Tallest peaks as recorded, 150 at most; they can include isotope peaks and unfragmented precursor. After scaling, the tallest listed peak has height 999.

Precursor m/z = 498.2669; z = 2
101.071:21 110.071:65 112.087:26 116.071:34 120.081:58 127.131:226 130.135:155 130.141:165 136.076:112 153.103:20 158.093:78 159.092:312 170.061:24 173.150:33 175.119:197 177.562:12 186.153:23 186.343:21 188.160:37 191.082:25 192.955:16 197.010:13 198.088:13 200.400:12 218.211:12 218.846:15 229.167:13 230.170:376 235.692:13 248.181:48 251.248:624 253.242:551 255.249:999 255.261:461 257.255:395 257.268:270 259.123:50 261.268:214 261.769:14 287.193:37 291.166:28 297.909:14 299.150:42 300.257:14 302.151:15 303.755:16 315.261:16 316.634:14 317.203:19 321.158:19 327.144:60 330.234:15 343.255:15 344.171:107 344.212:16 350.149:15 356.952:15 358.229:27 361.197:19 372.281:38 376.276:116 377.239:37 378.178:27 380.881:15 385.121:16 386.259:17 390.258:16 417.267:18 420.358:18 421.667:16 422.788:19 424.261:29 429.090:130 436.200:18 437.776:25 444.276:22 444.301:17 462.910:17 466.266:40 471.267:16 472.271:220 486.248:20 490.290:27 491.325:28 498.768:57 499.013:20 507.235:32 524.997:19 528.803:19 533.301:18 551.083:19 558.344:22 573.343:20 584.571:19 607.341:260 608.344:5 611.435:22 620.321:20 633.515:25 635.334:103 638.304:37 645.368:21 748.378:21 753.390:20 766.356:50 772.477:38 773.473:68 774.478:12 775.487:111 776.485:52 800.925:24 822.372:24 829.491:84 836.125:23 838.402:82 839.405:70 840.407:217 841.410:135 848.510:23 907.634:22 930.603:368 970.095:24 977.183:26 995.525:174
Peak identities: 112.087 imm R-NH3 | 127.131 reporter ion | 130.135 reporter ion | 130.141 reporter ion | 136.076 imm Y | 158.093 y1-NH3 | 159.092 imm W | 175.119 y1 | 230.170 whole tag | 287.193 b1 | 330.234 a2 | 344.171 y2-NH3 | 358.229 b2 | 361.197 y2 | 444.276 a4 | 472.271 b4 | 507.235 y3-NH3 | 607.341 a5 | 608.344 a5 iso1 | 635.334 b5 | 638.304 y5 | 995.525 parent
What it could be:
1. (+229.16)-GAGGYWR (prob. 90%)
Molecular formula: C43[13C]4H67N12[15N]O11
Precursor error: +0.5 ppm
Explained intensity: 28%
Protein's organism: Cyprinodon variegatus
Neutral mass: 994.519 Da

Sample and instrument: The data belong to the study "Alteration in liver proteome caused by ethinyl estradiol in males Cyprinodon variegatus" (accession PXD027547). Species of origin: Cyprinodon variegatus. Experimental condition: run type: fraction series; material: liver; sex: male; TMT mix: 5 ethinyl estradiol 100 ng/L pools and 5 solvent control (DMSO) pools; time: 7 days exposure. Proteins were cut into peptides with trypsin. The mass spectrometer used for acquisition was LTQ Orbitrap Elite.